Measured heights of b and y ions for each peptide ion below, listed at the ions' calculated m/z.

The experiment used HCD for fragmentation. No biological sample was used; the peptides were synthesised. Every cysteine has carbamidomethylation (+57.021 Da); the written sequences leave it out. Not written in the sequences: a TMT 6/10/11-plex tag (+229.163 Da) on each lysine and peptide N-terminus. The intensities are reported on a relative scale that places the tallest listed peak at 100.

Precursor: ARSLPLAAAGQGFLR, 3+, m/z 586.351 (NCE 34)
175.119 77 y1
229.158 23 b2(2+)
272.674 35 b3(2+)
288.203 7 y2
301.207 4 b1
310.679 2 y5(2+)
329.216 17 b4(2+)
374.709 2 y7(2+)
377.742 57 b5(2+)
410.227 3 y8(2+)
434.284 72 b6(2+)
457.308 7 b2
469.803 100 b7(2+)
492.293 35 y4
505.321 84 b8(2+)
540.840 41 b9(2+)
544.340 7 b3
550.814 3 y11(2+)
569.351 28 b10(2+)
620.352 20 y5
633.380 37 b11(2+)
657.424 16 b4
661.891 73 b12(2+)
677.373 87 y6
735.425 25 b13(2+)
748.410 88 y7
754.477 5 b5
791.967 9 b14(2+)
819.447 88 y8
867.561 19 b6
890.484 100 y9
938.598 17 b7
1003.568 26 y10
1009.636 11 b8
1080.673 5 b9
1100.621 38 y11
1137.694 8 b10
1213.705 9 y12
1300.737 7 y13
1322.774 5 b12

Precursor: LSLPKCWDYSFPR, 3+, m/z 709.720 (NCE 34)
175.119 17 y1
272.172 20 y2
343.254 32 b1
419.240 6 y3
430.286 25 b2
499.344 18 b5(2+)
506.272 6 y4
543.370 31 b3
579.359 14 b6(2+)
669.336 100 y5
672.399 12 b7(2+)
729.913 99 b8(2+)
784.362 8 y6
792.895 24 y10(2+)
811.444 5 b9(2+)
849.437 6 y11(2+)
854.960 19 b10(2+)
892.953 16 y12(2+)
928.495 7 b11(2+)
970.442 5 y7
977.021 9 b12(2+)
1130.472 4 y8

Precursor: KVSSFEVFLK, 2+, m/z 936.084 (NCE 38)
376.276 100 y1
489.360 54 y2
504.318 6 b5(2+)
568.839 38 b6(2+)
587.428 87 b1
618.374 39 b7(2+)
636.428 52 y3
686.497 27 b2
691.908 16 b8(2+)
735.497 27 y4
773.529 17 b3
860.561 10 b4
864.539 12 y5
1007.629 12 b5
1011.608 6 y6
1098.640 8 y7
1136.672 47 b6
1185.672 16 y8
1235.740 31 b7
1284.740 13 y9
1382.808 18 b8
1495.892 11 b9